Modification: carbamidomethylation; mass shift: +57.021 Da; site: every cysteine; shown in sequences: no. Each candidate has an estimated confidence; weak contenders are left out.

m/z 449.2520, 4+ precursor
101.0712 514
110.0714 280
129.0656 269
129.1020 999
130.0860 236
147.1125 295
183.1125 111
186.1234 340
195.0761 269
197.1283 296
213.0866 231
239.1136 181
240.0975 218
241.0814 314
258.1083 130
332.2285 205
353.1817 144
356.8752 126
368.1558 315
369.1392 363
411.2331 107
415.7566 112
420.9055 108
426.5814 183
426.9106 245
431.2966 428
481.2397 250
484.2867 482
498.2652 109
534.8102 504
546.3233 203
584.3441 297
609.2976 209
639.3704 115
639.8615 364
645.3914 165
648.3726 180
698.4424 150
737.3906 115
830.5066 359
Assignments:
y1 +K 147.1125
y3 +GK 332.2285
y4 +V 431.2966
y5 +D 546.3233
y6 +V 645.3914
y8 +GK 830.5066
y8++ 415.7566
y9++ +H 484.2867
y10++ +T 534.8102
y10+++ 356.8752
y11++ +V 584.3441
y12++ +Q 648.3726
b2 +QE 258.1083
y1-H2O 129.1020
y1-NH3 130.0860
y12-H2O++ 639.3704
y12-NH3++ 639.8615
b2-H2O 240.0975
b2-NH3 241.0814
b3-H2O 368.1558
b3-NH3 369.1392
b4-H2O 481.2397
b5-H2O 609.2976
a1 101.0712
internal GK 186.1234
internal TH 239.1136
immonium H 110.0714
Peptide call: QEQIQVTHGKVDVGKK
Match confidence: 99%
Not ruled out: n/a
Calculated mass: 1792.9795 Da
Precursor mass error: -0.4 ppm
Bond coverage: 11 of 15
Order taken from the database: Q1-E2, Q3-I4, G9-K10, G14-K15

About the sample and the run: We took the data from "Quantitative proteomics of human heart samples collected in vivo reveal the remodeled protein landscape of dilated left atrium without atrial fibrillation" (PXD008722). This one is from Homo sapiens. Sample details: material: right atrium biopsy; clinical group: mitral valve regurgitation; fraction: 3. enzyme=trypsin. The measurements used Q Exactive as the mass spectrometer and HCD for fragmentation.